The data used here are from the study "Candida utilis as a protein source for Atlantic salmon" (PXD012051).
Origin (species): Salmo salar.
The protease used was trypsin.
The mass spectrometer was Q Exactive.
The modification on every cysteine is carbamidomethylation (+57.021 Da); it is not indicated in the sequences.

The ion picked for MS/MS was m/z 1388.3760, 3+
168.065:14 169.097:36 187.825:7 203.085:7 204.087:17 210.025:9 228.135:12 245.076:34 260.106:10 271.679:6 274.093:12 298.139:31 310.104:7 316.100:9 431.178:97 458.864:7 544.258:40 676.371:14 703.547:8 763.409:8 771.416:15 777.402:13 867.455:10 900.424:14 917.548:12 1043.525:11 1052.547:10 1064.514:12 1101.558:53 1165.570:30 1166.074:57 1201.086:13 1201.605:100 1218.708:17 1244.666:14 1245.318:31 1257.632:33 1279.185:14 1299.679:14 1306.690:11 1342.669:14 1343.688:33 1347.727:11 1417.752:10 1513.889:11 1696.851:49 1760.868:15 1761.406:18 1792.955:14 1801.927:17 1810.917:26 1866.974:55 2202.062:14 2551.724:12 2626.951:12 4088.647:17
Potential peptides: no reliable match